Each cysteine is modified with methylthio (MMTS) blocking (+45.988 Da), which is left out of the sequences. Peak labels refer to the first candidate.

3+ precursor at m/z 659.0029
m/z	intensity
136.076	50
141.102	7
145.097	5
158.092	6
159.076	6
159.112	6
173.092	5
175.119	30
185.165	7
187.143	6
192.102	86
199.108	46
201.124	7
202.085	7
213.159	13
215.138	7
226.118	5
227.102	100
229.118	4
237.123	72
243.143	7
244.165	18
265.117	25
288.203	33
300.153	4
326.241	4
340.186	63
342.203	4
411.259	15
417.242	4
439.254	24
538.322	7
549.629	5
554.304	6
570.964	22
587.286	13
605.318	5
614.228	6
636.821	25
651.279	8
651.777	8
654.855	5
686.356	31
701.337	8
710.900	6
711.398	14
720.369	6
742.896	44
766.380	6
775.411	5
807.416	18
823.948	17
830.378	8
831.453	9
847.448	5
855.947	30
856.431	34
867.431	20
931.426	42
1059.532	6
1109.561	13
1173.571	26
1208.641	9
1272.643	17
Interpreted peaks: imm(Y) (136.076), y1-NH3 (158.092), y1 (175.119), int. LV-CO (185.165), int. TP (199.108), int. LV (213.159), int. PE (227.102), a2 (237.123), int. NK (243.143), b2 (265.117), y2 (288.203), int. PEL (340.186), int. ELV (342.203), y3 (417.242), int. PELV (439.254), int. PELVV (538.322), y4 (554.304), y14+++ (570.964), y9++ (587.286), y10++ (636.821), y11++ (686.356), y5 (701.337), y12-CH4SO++ (710.900), y12++ (742.896), y6-CH4SO (766.380), y13++ (807.416), y14-CH4SO++ (823.948), y6 (830.378), y14++ (855.947), y7-CH4SO (867.431), y7 (931.426), y8 (1059.532), y9-CH4SO (1109.561), y9 (1173.571), y10-CH4SO (1208.641), y10 (1272.643)
Peptide call: YTPELVVNKTEM[+15.9949]HELR - firm
Mods: oxidation on M12
Formula: C86H139N23O28S
Error: -0.6 ppm
Intensity explained: 74%
Bonds covered: 14 of 15
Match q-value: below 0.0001
Protein: UBX domain-containing protein 2 (UBX2, Q04228)
Taxon: Saccharomyces cerevisiae

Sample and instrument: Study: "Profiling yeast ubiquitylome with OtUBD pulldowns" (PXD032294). Material from Saccharomyces cerevisiae was analysed. The protein sample was treated with trypsin for digestion. Measurements were performed with Q Exactive as the instrument.